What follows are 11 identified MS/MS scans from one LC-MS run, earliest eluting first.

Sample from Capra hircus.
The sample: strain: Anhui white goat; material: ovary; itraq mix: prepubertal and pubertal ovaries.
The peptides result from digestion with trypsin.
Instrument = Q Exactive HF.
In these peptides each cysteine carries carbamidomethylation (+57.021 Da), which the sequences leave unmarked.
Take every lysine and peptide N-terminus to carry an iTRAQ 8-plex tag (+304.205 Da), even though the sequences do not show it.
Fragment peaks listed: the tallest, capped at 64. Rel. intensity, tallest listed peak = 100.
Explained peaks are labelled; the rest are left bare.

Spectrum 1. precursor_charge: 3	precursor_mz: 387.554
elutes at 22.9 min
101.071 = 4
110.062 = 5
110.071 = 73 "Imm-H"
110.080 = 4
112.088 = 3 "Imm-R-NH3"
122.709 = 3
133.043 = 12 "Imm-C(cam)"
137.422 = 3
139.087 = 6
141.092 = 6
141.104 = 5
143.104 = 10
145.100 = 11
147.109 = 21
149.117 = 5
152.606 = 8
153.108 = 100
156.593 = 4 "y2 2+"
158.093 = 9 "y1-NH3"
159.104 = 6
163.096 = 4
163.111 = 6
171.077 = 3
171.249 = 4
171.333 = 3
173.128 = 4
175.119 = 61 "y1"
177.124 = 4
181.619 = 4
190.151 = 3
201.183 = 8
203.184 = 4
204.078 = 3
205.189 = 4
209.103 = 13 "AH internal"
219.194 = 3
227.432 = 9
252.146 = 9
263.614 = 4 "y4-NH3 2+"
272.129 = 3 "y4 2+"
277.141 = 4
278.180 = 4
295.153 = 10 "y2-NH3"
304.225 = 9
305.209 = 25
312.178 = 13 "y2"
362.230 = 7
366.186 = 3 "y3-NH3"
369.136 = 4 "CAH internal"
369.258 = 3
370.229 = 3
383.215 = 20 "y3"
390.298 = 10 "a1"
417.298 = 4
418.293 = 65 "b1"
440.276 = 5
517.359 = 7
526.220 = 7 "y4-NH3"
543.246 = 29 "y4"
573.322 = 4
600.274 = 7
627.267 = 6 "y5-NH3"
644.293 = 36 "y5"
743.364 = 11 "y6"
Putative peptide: IVTCAHR - 0.99
Formula: C42[13C]7H85N16[15N]O13S; Calculated monoisotopic mass: 1159.6439 Da; Order not fixed by the main ion series: none

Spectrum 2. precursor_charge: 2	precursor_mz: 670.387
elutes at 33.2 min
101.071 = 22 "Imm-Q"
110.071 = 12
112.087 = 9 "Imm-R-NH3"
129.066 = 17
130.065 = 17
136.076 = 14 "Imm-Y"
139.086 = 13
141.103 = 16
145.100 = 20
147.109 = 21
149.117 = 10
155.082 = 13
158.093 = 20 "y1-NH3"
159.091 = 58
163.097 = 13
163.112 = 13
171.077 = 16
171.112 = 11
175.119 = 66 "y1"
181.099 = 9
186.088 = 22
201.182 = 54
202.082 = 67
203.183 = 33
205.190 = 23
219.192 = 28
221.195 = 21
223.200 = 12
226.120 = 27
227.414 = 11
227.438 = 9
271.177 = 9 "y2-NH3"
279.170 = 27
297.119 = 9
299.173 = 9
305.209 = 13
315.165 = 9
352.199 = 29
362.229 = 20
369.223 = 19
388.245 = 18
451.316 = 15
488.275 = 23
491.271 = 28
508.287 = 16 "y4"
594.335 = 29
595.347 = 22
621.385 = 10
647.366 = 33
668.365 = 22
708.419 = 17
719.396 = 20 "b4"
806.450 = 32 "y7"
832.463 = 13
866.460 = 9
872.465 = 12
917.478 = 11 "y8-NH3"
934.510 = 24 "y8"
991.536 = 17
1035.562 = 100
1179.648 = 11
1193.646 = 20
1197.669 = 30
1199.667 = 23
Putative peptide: TQGQLYGLR - 0.99
Formula: C52[13C]7H98N17[15N]O17; Calculated monoisotopic mass: 1338.7563 Da; Order not fixed by the main ion series: G3-Q4, Y6-L8

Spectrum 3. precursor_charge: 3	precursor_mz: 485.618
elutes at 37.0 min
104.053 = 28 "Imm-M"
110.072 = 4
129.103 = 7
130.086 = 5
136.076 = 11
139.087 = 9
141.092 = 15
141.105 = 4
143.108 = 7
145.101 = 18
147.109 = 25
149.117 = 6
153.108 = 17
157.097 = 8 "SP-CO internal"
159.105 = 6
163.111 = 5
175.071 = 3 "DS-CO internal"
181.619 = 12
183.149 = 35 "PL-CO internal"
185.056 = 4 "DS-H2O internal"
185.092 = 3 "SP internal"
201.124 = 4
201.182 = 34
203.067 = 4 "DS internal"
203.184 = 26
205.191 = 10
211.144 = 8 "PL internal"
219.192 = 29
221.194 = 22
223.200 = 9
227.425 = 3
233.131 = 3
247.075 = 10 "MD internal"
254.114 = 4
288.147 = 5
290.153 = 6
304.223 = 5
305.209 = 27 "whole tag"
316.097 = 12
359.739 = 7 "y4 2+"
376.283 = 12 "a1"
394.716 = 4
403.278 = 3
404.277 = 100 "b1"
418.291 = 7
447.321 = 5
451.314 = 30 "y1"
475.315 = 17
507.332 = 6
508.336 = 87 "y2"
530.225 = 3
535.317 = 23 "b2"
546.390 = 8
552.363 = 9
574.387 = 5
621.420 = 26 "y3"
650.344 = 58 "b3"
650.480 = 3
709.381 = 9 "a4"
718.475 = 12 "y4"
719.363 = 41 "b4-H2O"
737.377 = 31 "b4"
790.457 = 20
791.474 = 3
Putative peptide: VMDSPLGK - 0.99
Formula: C50[13C]14H111N15[15N]2O18S; Calculated monoisotopic mass: 1453.8424 Da; Order not fixed by the main ion series: none

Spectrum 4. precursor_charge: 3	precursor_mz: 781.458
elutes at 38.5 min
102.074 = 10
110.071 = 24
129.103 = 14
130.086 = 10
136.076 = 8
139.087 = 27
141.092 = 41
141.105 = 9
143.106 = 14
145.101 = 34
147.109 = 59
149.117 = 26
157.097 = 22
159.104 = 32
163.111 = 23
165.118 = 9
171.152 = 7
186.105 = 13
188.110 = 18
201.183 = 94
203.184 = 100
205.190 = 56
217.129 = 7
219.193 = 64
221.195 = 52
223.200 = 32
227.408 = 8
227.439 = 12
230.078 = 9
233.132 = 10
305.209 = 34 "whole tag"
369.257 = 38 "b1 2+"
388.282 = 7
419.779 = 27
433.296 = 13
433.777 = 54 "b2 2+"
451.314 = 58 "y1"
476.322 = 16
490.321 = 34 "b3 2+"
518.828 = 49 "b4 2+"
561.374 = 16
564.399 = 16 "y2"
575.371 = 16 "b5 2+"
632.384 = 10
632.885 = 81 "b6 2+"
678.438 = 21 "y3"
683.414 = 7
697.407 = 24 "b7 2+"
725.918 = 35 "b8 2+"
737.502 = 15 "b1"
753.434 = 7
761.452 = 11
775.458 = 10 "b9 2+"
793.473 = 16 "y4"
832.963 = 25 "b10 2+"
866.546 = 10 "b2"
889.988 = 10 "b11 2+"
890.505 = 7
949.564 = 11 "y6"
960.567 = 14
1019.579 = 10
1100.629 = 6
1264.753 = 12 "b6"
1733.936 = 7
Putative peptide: KELGLDEGVDNLK - 0.99
Formula: C82[13C]21H176N25[15N]3O32; Calculated monoisotopic mass: 2341.3621 Da; Protein match: DnaJ homolog subfamily C member 9 (DNAJC9, A0A452DKD3); Residues: 205-217; Order not fixed by the main ion series: none

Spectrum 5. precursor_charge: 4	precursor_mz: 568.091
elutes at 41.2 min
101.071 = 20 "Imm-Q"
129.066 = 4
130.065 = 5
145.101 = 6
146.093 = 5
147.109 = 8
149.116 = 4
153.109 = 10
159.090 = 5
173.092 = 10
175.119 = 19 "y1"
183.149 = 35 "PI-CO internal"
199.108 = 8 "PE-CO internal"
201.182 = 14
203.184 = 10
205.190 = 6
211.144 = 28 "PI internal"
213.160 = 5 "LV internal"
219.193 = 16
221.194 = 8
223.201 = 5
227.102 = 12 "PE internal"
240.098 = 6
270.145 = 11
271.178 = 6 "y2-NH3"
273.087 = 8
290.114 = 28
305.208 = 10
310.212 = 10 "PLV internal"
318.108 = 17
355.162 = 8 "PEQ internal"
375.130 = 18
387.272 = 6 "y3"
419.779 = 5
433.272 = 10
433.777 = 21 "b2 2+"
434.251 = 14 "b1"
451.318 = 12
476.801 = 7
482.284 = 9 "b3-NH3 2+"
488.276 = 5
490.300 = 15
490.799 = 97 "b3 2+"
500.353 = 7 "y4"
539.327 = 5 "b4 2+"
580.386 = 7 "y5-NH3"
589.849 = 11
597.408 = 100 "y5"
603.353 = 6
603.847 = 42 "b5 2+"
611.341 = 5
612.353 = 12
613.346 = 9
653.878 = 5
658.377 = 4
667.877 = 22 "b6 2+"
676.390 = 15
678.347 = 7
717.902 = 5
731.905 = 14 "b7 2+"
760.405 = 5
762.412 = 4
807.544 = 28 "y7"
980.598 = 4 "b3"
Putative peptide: EKNPEQQPIPLVLR - 0.99
Formula: C88[13C]14H173N27[15N]2O28; Calculated monoisotopic mass: 2268.3415 Da; Order not fixed by the main ion series: P8-I9, V12-L13

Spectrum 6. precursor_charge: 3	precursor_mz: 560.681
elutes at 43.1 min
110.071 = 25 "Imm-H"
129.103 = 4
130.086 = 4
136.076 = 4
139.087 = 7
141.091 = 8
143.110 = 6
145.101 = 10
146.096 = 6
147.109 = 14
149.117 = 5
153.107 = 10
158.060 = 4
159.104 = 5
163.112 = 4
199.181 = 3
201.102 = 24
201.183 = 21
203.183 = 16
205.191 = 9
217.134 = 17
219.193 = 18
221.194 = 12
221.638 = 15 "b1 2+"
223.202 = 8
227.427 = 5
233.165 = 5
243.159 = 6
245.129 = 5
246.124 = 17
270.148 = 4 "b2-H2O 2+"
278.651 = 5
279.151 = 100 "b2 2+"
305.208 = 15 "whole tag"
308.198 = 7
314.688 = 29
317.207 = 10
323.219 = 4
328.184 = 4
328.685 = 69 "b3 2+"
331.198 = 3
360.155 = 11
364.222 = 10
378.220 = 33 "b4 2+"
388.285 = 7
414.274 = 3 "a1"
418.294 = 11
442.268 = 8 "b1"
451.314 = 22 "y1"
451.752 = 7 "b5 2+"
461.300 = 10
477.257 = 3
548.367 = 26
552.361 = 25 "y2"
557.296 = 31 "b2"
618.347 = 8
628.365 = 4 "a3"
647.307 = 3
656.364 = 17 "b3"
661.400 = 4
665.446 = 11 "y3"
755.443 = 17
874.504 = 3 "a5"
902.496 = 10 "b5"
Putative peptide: HDVVFLITK - 0.99
Formula: C65[13C]14H130N18[15N]2O19; Calculated monoisotopic mass: 1679.0232 Da; Protein match: Clathrin heavy chain (CLTC, A0A452G538); Residues: 270-278; Order not fixed by the main ion series: none

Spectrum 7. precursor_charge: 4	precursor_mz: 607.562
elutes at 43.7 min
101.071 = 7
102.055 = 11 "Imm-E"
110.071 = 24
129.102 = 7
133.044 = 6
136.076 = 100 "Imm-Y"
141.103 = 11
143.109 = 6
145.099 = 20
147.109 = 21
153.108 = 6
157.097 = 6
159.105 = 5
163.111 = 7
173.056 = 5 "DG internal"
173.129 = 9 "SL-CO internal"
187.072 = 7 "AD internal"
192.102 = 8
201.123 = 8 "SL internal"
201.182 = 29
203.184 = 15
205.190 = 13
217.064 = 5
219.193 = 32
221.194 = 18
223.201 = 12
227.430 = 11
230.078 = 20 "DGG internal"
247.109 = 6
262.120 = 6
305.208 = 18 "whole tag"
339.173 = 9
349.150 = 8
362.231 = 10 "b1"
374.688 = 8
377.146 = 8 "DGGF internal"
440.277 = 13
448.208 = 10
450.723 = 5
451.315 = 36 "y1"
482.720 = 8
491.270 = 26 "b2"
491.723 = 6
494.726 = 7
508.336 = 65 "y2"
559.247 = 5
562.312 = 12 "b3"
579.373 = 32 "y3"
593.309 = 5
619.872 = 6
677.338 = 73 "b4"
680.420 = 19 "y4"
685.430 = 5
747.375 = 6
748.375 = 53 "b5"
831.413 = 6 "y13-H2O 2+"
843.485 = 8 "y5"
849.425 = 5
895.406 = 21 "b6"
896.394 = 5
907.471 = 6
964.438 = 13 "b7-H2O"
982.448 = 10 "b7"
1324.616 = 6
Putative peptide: GEADAM(+15.99)SLDGGFIYTAGK - 0.99
Formula: C92[13C]14H167N25[15N]2O35S; Calculated monoisotopic mass: 2426.2249 Da; Order not fixed by the main ion series: L8-I13

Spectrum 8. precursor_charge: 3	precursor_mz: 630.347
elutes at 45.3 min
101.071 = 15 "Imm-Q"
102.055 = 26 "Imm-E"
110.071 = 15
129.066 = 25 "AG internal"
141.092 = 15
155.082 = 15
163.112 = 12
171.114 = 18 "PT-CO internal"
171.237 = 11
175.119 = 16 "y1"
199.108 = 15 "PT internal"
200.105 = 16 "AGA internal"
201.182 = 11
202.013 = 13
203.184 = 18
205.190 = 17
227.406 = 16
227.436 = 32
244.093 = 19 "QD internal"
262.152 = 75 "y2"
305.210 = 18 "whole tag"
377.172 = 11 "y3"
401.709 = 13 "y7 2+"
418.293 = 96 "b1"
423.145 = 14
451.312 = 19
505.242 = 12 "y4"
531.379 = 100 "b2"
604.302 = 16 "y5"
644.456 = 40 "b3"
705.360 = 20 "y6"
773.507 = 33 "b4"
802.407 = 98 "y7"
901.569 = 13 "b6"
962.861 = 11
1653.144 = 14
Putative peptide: LLLEAGADPTVQDSR - 0.99
Formula: C74[13C]7H137N22[15N]O28; Calculated monoisotopic mass: 1888.0209 Da; Protein match: tRNA endonuclease ANKZF1 (ANKZF1, A0A452FQ20); Residues: 545-559; Order not fixed by the main ion series: A5-G6, A7-D8

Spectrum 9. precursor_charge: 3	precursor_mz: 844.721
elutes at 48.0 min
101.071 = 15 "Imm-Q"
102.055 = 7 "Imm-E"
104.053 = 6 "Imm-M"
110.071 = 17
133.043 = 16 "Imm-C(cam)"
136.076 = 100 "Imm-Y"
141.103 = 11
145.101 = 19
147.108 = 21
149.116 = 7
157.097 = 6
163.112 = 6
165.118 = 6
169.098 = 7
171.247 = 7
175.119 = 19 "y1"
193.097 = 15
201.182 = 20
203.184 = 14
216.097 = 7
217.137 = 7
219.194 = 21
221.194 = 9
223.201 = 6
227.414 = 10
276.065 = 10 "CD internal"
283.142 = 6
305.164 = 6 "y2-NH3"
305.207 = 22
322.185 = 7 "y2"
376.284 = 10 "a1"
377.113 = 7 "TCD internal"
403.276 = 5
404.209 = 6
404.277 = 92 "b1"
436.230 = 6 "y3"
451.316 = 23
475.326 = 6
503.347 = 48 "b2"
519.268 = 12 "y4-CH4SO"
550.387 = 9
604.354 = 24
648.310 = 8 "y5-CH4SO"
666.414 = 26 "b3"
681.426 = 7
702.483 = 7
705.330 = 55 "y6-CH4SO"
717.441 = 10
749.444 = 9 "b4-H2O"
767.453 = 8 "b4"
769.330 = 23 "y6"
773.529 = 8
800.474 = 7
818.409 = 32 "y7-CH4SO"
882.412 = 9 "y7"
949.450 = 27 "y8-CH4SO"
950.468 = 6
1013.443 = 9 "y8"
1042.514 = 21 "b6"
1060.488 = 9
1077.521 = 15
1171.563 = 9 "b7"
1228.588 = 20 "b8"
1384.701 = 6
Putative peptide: VVYTCDEGYQMLGEM(+15.99)NFR - 0.99
Formula: C102[13C]7H166N27[15N]O35S3; Calculated monoisotopic mass: 2531.1438 Da; Protein match: Complement factor H (CFH, A0A452FF76); Residues: 110-127; Order not fixed by the main ion series: C5-D6, Y9-Q10, G13-M15

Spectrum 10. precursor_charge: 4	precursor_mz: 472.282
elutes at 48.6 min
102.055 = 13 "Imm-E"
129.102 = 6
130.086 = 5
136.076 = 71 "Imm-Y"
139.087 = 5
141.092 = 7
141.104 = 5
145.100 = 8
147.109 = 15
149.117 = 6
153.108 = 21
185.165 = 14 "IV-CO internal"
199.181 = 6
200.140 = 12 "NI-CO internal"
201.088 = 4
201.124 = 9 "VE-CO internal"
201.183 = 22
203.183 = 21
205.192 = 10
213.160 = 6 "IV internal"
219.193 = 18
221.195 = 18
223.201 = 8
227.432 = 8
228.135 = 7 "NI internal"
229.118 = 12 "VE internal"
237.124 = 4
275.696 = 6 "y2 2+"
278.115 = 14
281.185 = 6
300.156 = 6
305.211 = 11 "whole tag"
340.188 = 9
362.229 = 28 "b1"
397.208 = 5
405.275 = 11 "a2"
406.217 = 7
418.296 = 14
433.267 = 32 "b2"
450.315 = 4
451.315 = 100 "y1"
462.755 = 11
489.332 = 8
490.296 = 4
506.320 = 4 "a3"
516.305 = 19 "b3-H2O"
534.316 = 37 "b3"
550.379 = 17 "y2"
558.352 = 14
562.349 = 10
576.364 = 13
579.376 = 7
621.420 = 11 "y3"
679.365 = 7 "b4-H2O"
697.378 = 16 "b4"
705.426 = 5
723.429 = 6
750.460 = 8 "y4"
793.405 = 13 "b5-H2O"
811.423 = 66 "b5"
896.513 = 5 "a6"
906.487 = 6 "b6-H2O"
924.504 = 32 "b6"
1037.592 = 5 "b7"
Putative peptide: GATYNIIVEAVK - 0.99
Formula: C72[13C]14H144N20[15N]2O24; Calculated monoisotopic mass: 1885.1134 Da; Protein match: Fibronectin (FN1, A0A8C2PDG4); Residues: 2295-2306; Order not fixed by the main ion series: none

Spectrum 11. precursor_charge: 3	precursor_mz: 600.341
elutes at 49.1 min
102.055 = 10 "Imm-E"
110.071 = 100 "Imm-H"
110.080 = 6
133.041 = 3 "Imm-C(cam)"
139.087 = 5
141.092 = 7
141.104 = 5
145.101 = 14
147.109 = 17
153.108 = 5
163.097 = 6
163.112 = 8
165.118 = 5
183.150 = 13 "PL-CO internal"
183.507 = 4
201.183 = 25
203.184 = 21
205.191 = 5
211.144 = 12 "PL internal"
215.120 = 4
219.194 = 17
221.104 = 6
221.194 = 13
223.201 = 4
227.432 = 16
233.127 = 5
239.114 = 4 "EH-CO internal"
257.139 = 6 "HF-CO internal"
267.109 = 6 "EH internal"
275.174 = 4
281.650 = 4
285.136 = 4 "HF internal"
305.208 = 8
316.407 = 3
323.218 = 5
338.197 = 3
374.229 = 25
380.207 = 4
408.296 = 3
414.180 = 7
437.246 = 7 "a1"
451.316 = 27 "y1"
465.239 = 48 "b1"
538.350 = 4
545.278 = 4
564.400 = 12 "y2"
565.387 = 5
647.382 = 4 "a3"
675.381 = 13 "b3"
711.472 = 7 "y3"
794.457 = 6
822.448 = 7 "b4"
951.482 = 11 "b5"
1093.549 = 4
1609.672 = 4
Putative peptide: CPLFEHFLK - 0.99
Formula: C71[13C]14H131N19[15N]2O19S; Calculated monoisotopic mass: 1798.0061 Da; Protein match: Interleukin 1 receptor accessory protein (IL1RAP, A0A8C2NHL9); Residues: 47-55; Order not fixed by the main ion series: P2-L3